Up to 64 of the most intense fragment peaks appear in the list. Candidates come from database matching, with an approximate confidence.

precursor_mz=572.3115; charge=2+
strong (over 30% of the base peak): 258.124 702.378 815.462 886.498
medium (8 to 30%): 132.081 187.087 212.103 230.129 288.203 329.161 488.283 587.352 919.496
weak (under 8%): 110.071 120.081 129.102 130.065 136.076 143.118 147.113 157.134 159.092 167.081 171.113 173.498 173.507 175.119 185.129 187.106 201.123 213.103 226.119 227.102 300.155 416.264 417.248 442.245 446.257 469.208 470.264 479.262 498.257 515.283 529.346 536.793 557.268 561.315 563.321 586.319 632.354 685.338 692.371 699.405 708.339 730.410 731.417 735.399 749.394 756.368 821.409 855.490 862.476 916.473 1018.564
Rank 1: AWALDVAELR [0.99]
PTMs: none; Chemical formula: C52H82N14O15; Theoretical neutral mass: 1142.6084 Da; Mass error: +0.0 ppm; Explained intensity: 71%; Cleavages seen: 9 of 9; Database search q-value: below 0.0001; Protein: Alanine aminotransferase 1 (PPP1R16A, A0A287BMB4); Taxon: Sus scrofa; Measured neutral mass: 1142.608 Da; Order not shown by the fragments: none
Fragment assignments: 175.12 [y1], 288.20 [y2], 417.25 [y3], 488.28 [y4], 587.35 [y5], 702.38 [y6], 815.46 [y7], 886.50 [y8], 536.79 [y9(2+)], 258.12 [b2], 329.16 [b3], 442.25 [b4], 557.27 [b5], 230.13 [a2], 143.12 [int VA-CO], 157.13 [int AL-CO], 171.11 [int VA], 185.13 [int AL], 300.16 [int ALD], 159.09 [imm. W]

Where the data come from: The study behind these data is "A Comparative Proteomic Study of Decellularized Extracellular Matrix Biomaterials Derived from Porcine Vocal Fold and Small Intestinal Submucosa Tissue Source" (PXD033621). Sample organism: Sus scrofa. Experimental condition: material: vocal fold; treatment: native (not decellularized). Enzymatic digestion was performed using trypsin. Instrument for these spectra: Orbitrap Fusion.